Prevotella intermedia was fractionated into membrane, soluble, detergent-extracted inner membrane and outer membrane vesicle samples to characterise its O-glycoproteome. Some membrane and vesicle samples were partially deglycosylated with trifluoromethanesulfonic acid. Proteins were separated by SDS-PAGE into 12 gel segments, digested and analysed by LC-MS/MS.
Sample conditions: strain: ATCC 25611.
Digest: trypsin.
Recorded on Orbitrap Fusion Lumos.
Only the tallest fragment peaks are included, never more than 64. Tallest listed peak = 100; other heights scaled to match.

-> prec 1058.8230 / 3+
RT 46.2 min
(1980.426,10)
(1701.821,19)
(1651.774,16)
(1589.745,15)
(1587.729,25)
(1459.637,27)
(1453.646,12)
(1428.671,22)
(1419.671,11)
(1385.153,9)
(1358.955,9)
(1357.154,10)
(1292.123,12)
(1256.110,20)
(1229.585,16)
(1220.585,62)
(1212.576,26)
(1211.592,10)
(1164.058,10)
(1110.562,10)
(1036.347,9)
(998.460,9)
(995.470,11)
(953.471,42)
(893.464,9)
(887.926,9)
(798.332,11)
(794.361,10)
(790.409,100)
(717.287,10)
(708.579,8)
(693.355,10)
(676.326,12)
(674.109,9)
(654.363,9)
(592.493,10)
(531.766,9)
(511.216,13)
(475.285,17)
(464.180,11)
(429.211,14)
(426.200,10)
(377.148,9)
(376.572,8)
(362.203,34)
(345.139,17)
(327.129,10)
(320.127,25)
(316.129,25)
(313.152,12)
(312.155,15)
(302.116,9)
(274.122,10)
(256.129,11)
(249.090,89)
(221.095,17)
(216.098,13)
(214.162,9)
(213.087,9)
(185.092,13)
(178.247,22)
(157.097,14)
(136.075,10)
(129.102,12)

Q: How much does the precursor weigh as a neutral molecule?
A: In daltons, 3173.447, from (m/z − 1.00728) × 3.

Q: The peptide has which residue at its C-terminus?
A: That is lysine (K).

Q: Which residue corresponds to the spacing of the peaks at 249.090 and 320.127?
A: A gap of 71.037 fits alanine (A), residue mass 71.037.

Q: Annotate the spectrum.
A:
mz,ion
129.102,y1-18
136.075,Imm-Y
185.092,b2-64
213.087,int PD
216.098,int NT
221.095,a2
249.090,b2
256.129,b3-64
302.116,b3-18
312.155,int PDV
313.152,b4-64
316.129,int PW[Dioxidation]
320.127,b3
345.139,int AGSE
362.203,y3
377.148,b4
426.200,int PDVN
429.211,int PW[Dioxidation]I
464.180,b5
475.285,y4
676.326,y5-17
693.355,y5
717.287,b8-18
790.409,y6
953.471,y7
1220.585,y20^2
1229.585,y9
1256.110,y21^2
1459.637,y11
1587.729,b16

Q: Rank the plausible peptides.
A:
1. M[Oxidation]TAGSEAAPDVNNSLIKDDFEYPW[Dioxidation]INTK | good

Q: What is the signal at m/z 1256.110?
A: Assignment for m/z 1256.110: y21^2, i.e. the last 21 residues (APDVNNSLIKDDFEYPWINTK), charge 2+.

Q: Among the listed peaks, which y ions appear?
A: y3, y4, y5, y6, y7, y9, y11, y20 and y21.

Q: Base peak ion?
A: m/z 790.409, ion y6, the last 6 residues (PWINTK), charge 1+.